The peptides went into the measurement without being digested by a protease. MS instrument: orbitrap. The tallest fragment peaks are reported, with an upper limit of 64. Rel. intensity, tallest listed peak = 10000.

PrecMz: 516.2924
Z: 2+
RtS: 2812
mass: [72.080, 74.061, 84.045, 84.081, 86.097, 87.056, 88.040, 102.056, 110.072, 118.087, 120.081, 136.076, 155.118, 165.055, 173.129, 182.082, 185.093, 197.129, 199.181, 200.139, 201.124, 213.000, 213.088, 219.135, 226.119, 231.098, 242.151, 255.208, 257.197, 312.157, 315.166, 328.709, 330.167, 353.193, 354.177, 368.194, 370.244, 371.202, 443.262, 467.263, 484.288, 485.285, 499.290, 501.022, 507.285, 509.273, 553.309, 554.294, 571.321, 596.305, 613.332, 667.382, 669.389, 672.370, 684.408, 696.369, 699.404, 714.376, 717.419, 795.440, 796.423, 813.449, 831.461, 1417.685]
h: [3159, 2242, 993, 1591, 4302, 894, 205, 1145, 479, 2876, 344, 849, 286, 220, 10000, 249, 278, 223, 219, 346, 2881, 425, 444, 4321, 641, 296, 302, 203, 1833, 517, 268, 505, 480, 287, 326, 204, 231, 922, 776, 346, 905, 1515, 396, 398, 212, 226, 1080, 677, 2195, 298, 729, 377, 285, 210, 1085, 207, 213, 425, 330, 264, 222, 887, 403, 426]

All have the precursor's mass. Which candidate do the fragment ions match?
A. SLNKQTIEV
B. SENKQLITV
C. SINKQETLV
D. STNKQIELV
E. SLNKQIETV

Answer: E

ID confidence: very strong
Peak assignments: 72.080 -> imm. V, 74.061 -> imm. T, 84.045 -> imm. E-18, 84.081 -> imm. K-17, 86.097 -> imm. L/I, 87.056 -> imm. N, 102.056 -> imm. E, 118.087 -> y1, 173.129 -> a2, 201.124 -> b2, 213.088 -> internal ET-18, 219.135 -> y2, 231.098 -> internal ET, 242.151 -> internal QI, 315.166 -> b3, 330.167 -> y3-18, 370.244 -> internal KQI, 371.202 -> internal NKQ, 443.262 -> b4, 484.288 -> internal LNKQ, 499.290 -> internal KQIE, 507.285 -> parent-18^2, 553.309 -> b5-18, 554.294 -> b5-17, 571.321 -> b5, 667.382 -> b6-17, 684.408 -> b6, 699.404 -> y6-18, 717.419 -> y6, 795.440 -> b7-18, 796.423 -> b7-17, 813.449 -> b7, 831.461 -> y7